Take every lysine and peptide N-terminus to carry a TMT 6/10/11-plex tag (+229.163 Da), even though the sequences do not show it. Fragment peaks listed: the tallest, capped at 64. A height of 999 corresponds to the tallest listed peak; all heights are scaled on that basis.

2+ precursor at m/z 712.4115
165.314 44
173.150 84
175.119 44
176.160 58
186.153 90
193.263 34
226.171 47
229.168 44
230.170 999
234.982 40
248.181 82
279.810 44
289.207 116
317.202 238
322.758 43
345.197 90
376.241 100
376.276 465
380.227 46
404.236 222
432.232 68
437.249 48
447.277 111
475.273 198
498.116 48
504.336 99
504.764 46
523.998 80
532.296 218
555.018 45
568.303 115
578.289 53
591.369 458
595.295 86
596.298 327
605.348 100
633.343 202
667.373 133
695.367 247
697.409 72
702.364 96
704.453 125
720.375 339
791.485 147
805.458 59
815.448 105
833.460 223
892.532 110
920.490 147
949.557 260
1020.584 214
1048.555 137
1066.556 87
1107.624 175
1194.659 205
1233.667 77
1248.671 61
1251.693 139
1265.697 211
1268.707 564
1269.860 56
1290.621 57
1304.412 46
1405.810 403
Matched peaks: {"230.170": "whole tag", "289.207": "a1", "317.202": "b1", "376.241": "a2", "376.276": "y1", "404.236": "b2", "447.277": "a3", "475.273": "b3", "504.336": "y2", "532.296": "b4", "591.369": "y3", "605.348": "a5", "633.343": "b5", "702.364": "b6-H2O", "704.453": "y4", "720.375": "b6", "791.485": "y5", "815.448": "b7-H2O", "833.460": "b7", "892.532": "y6", "920.490": "b8", "949.557": "y7", "1020.584": "y8", "1048.555": "b9", "1107.624": "y9"}
Likeliest peptide: SSAGTSISQK
How sure: 0.99
Other possibilities: n/a
Elemental formula: C54[13C]8H108N14[15N]2O21

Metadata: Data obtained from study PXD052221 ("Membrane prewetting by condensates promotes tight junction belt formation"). Origin (species): Canis lupus familiaris. Conditions of this sample: strain: MDCK-II. The proteins were cleaved with trypsin. The instrument was Orbitrap Fusion Lumos.